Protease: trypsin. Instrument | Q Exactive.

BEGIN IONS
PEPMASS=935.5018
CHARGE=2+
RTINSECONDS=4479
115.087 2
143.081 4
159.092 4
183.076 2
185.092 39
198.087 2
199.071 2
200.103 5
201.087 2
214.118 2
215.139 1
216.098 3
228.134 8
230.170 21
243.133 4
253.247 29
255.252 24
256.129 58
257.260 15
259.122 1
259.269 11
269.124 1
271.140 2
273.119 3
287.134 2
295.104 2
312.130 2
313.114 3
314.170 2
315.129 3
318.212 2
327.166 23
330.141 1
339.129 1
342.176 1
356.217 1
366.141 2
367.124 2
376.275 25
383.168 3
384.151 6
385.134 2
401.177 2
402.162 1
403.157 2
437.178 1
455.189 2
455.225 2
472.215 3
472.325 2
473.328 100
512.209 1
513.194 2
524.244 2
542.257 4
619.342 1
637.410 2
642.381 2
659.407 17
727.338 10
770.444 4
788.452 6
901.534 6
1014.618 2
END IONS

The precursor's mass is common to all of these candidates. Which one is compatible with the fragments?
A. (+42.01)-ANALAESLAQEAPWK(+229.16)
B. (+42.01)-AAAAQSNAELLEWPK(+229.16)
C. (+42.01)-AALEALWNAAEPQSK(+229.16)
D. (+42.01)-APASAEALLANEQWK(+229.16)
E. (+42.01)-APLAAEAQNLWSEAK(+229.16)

Candidate B, (+42.01)-AAAAQSNAELLEWPK(+229.16).

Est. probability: 0.99
Fragment matches:
115.087  internal AA-CO
143.081  internal AA
159.092  immonium W
183.076  internal AE-H2O
185.092  b2+
198.087  internal QS-H2O
200.103  internal AQ
201.087  internal AE
214.118  internal AAA
215.139  internal EL-CO
216.098  internal QS
228.134  a3+
230.170  tag ion
243.133  internal EL
256.129  b3+
269.124  internal AQS-H2O
271.140  internal AAQ
273.119  internal SNA
287.134  internal AQS
312.130  internal QSN-H2O
314.170  internal AEL
315.129  internal NAE
327.166  b4+
330.141  internal QSN
342.176  internal AAAQ
356.217  internal ELL
376.275  y1+
401.177  internal AQSN
402.162  internal SNAE
455.225  b5+
473.328  y2+
524.244  b6-H2O+
542.257  b6+
642.381  y3-NH3+
659.407  y3+
727.338  b8+
770.444  y4-H2O+
788.452  y4+
901.534  y5+
1014.618  y6+